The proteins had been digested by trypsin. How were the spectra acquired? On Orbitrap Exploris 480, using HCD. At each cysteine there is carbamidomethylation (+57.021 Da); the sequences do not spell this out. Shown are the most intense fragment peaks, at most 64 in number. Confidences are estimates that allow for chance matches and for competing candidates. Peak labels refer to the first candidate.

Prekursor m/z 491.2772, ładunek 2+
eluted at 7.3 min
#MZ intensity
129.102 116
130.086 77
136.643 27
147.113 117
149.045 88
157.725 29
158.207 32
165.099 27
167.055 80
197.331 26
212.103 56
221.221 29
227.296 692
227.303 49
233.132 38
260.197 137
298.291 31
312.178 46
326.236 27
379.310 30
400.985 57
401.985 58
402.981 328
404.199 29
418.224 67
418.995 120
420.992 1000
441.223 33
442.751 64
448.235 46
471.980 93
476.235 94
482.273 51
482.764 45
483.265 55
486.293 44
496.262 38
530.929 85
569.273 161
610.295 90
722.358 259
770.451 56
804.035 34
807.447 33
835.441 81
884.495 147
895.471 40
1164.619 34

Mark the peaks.
147.113 y1, 260.197 y2, 486.293 y4, 770.451 y6, 884.495 y7, 442.751 y7^2+, 212.103 b2, 496.262 b4, 722.358 b6, 835.441 b7, 418.224 b7^2+, 129.102 y1-H2O, 130.086 y1-NH3, 807.447 a7, 482.273 p-H2O^2+, 482.764 p-NH3^2+, 483.265 p-NH3^2+ 13C

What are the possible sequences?
PNQRPELK, probability 98%

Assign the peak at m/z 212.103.
m/z 212.103 = b2; the first 2 residues (PN), charge 1+.